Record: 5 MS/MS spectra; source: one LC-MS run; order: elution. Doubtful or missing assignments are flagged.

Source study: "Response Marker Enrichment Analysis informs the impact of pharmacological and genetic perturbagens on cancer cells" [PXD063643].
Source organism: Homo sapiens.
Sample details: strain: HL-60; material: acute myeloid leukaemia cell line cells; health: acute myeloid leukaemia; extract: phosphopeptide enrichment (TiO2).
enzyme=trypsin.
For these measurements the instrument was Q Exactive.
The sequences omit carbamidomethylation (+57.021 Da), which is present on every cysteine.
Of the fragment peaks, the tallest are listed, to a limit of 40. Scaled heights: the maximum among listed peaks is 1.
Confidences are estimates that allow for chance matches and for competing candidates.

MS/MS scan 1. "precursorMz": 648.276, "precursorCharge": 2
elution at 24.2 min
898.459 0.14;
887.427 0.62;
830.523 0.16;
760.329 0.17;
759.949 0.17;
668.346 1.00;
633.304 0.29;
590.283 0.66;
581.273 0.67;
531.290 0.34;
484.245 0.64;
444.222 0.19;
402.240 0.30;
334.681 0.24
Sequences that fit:
  ETS(ph)MVHELNR (95%)
Theoretical neutral mass: 1294.5377 Da; From protein: Protein transport protein Sec61 subunit alpha isoform 1 (SEC61A1, P61619); Species: Homo sapiens; Measured neutral mass: 1294.537 Da
Fragment assignments: 668.35 y5, 484.25 y8-98^2, 531.29 y4, 402.24 y3, 334.68 y5^2, 898.46 y7

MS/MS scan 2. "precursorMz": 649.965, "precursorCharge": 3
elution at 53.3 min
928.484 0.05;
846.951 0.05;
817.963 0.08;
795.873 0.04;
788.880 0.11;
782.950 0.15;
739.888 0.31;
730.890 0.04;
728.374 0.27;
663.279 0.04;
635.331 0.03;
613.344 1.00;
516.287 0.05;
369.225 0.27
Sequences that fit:
  LQPSSS(ph)PENSLDPFPPR (60%)
  LQPSS(ph)SPENSLDPFPPR (15%)
  LQPS(ph)SSPENSLDPFPPR (15%)
From protein: Ataxin-2-like protein (ATXN2L, Q8WWM7); Species: Homo sapiens; Measured neutral mass: 1946.873 Da
Fragment assignments, taking the likeliest candidate: 613.34 y5, 369.23 y3, 728.37 y6, 928.48 y8, 516.29 y4

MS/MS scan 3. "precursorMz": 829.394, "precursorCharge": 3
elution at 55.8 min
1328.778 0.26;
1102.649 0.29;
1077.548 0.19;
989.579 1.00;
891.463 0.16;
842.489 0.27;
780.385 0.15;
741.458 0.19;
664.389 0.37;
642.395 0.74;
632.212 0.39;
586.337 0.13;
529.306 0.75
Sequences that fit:
  IEEAM(ox)DGSET(ph)PQLFTVLPEKR (55%)
  IEEAM(ox)DGS(ph)ETPQLFTVLPEKR (35%)
From protein: Splicing factor 3B subunit 2 (SF3B2, Q13435); Species: Homo sapiens; Measured neutral mass: 2485.160 Da
Fragment assignments, taking the likeliest candidate: 989.58 y8, 529.31 y4, 642.40 y5, 664.39 y11^2, 1102.65 y9, 741.46 y6

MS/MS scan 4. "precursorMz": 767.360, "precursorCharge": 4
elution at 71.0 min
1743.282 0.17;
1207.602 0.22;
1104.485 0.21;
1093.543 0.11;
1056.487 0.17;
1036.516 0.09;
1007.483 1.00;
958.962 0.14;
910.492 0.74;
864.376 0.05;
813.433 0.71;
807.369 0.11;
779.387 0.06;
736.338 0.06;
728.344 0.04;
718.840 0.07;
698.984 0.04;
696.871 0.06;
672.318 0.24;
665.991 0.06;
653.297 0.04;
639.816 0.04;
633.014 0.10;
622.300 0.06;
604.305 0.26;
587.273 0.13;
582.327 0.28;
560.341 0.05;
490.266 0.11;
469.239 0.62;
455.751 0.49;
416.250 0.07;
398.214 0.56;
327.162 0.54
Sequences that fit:
  (ac)-AAAAAALSGAGTPPAGGGAGGGGAGGGGS(ph)PPGGWAVAR (90%)
Theoretical neutral mass: 3065.4105 Da; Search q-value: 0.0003; From protein: Forkhead box protein K2 (FOXK2, Q01167); Species: Homo sapiens; Measured neutral mass: 3065.411 Da
Fragment assignments: 1007.48 y26-98^2, 910.49 y9, 813.43 y8, 469.24 b6, 327.16 b4, 455.75 y9^2, 582.33 b7, 604.31 y14-98^2, 1207.60 y14-98, 1056.49 y26^2, 958.96 y25-98^2, 587.27 y12-18^2, 490.27 y10-98^2, 1093.54 y12-98, 1036.52 y11-98, 639.82 y15-98^2, 653.30 y14^2

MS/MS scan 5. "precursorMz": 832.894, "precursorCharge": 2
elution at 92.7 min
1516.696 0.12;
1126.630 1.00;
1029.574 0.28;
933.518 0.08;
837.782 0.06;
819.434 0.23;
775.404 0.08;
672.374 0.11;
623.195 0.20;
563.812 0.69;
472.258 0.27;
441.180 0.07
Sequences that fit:
  (ac)-MS(ph)PTPPLFSLPEAR (65%)
  (ac)-MSPT(ph)PPLFSLPEAR (25%)
From protein: THO complex subunit 1 (THOC1, Q96FV9); Species: Homo sapiens; Measured neutral mass: 1663.773 Da
Fragment assignments, taking the likeliest candidate: 1126.63 y10, 563.81 y10^2, 1029.57 y9, 472.26 y4, 819.43 y7, 672.37 y6, 441.18 b4-98